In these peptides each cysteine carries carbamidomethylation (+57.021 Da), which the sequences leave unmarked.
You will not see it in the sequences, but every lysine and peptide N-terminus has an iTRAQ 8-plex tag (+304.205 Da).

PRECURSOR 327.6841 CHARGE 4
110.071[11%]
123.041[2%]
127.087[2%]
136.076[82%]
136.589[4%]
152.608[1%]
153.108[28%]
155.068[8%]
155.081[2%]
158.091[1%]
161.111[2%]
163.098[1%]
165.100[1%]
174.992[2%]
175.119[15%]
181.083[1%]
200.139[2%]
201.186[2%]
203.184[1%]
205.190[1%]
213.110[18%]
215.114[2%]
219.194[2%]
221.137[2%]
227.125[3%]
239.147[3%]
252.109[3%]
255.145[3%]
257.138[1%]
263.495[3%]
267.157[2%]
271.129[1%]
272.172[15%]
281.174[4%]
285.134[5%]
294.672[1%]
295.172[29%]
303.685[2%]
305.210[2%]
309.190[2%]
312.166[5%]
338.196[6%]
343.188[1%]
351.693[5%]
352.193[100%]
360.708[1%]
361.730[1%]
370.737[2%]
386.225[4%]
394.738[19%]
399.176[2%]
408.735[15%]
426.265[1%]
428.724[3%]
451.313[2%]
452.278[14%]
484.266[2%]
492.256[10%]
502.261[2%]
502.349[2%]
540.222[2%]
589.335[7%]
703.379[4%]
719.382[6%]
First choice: FHNIYGPR
Est. probability: 99%
Mods: only the fixed ones | Chemical formula: C54[13C]7H90N17[15N]O14 | Error: -1.2 ppm | Intensity explained: 68% | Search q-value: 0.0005 | Protein's organism: Phaeodactylum tricornutum | Neutral mass: 1306.707 Da | Order taken from the database: none
Assignments:
110.071[11%] (imm. H)
123.041[2%] (?)
127.087[2%] (GP-CO internal)
136.076[82%] (imm. Y)
136.589[4%] (y2++)
152.608[1%] (?)
153.108[28%] (?)
155.068[8%] (?)
155.081[2%] (GP internal)
158.091[1%] (y1-NH3)
161.111[2%] (?)
163.098[1%] (?)
165.100[1%] (y3++)
174.992[2%] (?)
175.119[15%] (y1)
181.083[1%] (?)
200.139[2%] (?)
201.186[2%] (?)
203.184[1%] (?)
205.190[1%] (?)
213.110[18%] (?)
215.114[2%] (?)
219.194[2%] (?)
221.137[2%] (?)
227.125[3%] (?)
239.147[3%] (?)
252.109[3%] (HN internal)
255.145[3%] (y2-NH3)
257.138[1%] (?)
263.495[3%] (?)
267.157[2%] (?)
271.129[1%] (?)
272.172[15%] (y2)
281.174[4%] (?)
285.134[5%] (?)
294.672[1%] (?)
295.172[29%] (b2++)
303.685[2%] (?)
305.210[2%] (tag ion)
309.190[2%] (?)
312.166[5%] (y3-NH3)
338.196[6%] (?)
343.188[1%] (b3-H2O++)
351.693[5%] (?)
352.193[100%] (b3++)
360.708[1%] (?)
361.730[1%] (?)
370.737[2%] (?)
386.225[4%] (?)
394.738[19%] (?)
399.176[2%] (?)
408.735[15%] (b4++)
426.265[1%] (?)
428.724[3%] (y7++)
451.313[2%] (?)
452.278[14%] (b1)
484.266[2%] (?)
492.256[10%] (y4)
502.261[2%] (?)
502.349[2%] (?)
540.222[2%] (?)
589.335[7%] (b2)
703.379[4%] (b3)
719.382[6%] (y6)

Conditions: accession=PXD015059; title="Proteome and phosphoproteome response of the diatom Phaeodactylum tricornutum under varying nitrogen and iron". The sample was obtained from Phaeodactylum tricornutum. Recorded for this sample: material: cells. The digest was prepared with trypsin. The measurements were made on LTQ Orbitrap Velos.